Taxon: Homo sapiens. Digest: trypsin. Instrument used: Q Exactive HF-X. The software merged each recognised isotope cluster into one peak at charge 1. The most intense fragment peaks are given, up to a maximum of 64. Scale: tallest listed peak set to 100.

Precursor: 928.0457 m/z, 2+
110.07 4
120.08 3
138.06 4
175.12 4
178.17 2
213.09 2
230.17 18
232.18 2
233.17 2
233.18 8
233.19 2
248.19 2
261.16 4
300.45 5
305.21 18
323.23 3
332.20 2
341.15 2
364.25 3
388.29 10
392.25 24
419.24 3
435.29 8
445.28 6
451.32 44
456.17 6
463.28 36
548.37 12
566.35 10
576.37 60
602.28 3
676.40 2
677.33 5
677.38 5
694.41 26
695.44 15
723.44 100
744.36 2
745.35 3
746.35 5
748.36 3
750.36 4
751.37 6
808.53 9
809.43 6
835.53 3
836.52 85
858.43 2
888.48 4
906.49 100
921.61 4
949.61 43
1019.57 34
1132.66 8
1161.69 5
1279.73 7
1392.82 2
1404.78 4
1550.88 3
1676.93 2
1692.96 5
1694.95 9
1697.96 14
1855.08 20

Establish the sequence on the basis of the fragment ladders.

Since the precursor at m/z 928.0457 has charge 2+, its neutral mass is 1854.077 Da.

The y series is read from the C-terminus and starts from water plus a proton (19.018):
y1 451.32: +432.30 = K(+304.21)
y2 566.35: +115.03 = D
y3 694.41: +128.06 = Q
y4 809.43: +115.02 = D
y5 906.49: +97.06 = P
y6 1019.57: +113.08 = L/I
y7 1132.66: +113.09 = L/I
y8 1279.73: +147.07 = F
y9 1392.82: +113.09 = L/I
MH+ - last y ion: 462.26 = a gap that may be A + S, or G + T, after taking off the terminal +304.21 (this step gives no order)

b ions in order from the N-terminus, measured from a proton (1.007):
b1 392.25: +391.24 = S with the terminal +304.21
b2 463.28: +71.03 = A
b3 576.37: +113.09 = L/I
b4 723.44: +147.07 = F
b5 836.52: +113.08 = L/I
b6 949.61: +113.09 = L/I
b8 1161.69: +212.08 = a gap that may be D + P (this step gives no order)
b10 1404.78: +243.09 = a gap that may be D + Q, or E + N, or G + W (this step gives no order)
End of the b ladder to MH+ - H2O: 432.29 = K(+304.21)

Result: [TMTpro]-SALFILPDQDK[TMTpro], 1854.075 Da (calculated). The ladders do not distinguish L from I.

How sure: firm
Assigned peaks:
120.08,Imm-F
213.09,int PD
233.17,int LF-CO
261.16,int LF
305.21,whole tag
332.20,int ALF
341.15,int PDQ
364.25,a1
392.25,b1
435.29,a2
445.28,b2-H2O
451.32,y1
456.17,int PDQD
463.28,b2
548.37,a3
566.35,y2
576.37,b3
676.40,y3-H2O
677.38,y3-NH3
694.41,y3
695.44,a4
723.44,b4
808.53,a5
809.43,y4
836.52,b5
888.48,y5-H2O
906.49,y5
921.61,a6
949.61,b6
1019.57,y6
1132.66,y7
1161.69,b8
1279.73,y8
1392.82,y9
1404.78,b10
1855.08,precursor